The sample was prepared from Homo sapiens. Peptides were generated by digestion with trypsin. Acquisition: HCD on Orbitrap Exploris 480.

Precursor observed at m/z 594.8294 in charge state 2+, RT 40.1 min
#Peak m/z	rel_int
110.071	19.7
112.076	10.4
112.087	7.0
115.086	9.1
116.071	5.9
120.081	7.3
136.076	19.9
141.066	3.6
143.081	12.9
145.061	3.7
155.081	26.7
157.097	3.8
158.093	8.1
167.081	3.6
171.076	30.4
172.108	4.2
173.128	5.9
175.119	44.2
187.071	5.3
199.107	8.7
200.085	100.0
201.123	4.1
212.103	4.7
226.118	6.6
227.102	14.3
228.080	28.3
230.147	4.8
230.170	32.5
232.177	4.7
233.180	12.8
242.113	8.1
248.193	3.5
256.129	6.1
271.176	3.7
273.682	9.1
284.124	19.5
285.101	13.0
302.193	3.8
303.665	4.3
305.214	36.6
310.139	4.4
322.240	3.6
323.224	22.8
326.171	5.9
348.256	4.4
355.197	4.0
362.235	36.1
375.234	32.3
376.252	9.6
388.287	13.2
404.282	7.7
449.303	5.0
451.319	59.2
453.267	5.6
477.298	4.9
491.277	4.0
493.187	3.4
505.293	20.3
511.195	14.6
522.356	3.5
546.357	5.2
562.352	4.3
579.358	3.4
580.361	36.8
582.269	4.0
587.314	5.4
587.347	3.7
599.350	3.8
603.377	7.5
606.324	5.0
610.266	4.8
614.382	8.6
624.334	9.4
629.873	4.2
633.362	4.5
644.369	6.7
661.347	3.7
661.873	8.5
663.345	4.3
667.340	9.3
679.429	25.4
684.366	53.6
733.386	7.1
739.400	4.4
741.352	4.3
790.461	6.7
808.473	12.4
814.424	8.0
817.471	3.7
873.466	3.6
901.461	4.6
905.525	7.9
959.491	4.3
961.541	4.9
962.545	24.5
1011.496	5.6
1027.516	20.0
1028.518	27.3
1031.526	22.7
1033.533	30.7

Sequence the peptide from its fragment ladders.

A neutral mass of 1187.644 Da follows from the precursor at m/z 594.8294 with charge 2+.

y-ion ladder, read starting at the C-terminus, from H2O plus a proton (19.018):
y1 175.119: +156.101 = R
y3 375.234: +200.115 = possibly L/I + S, or T + V
y5 587.314: +212.080 = possibly D + P
y6 684.366: +97.052 = P
Intact peptide (MH+) less the final y ion: 504.29 = possibly A + E, after taking off the terminal +304.21

The b ions, taken from the N-terminus, build up from a proton (1.007):
b1 376.252: +375.245 = A with the terminal +304.21
b2 505.293: +129.041 = E
b? 814.424: +309.131 = an unassigned stretch
b? 901.461: +87.037 = S
Delta (MH+ - H2O - last b): 269.18 = possibly L/I + R

The complement of y 175.119 lies 113.08 from b 901.461: L/I

The steps fix [+304.2071]-AEP[212.080]SLR, where a mass stands for residues that they leave open. Read L as L or I.

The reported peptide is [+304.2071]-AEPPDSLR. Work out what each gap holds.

PD weighs 212.080, for the gap of 212.080.
Its calculated mass is 1187.647 Da, and the precursor gives 1187.644.

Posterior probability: 0.98
Fragment assignments: 112.087 immonium R-NH3 | 158.093 y(1)-NH3+ | 175.119 y(1)+ | 271.176 y(2)-NH3+ | 305.214 intact tag | 348.256 a(1)+ | 375.234 y(3)+ | 376.252 b(1)+ | 477.298 a(2)+ | 505.293 b(2)+ | 587.314 y(5)+ | 667.340 y(6)-NH3+ | 684.366 y(6)+ | 814.424 b(5)+ | 873.466 a(6)+ | 901.461 b(6)+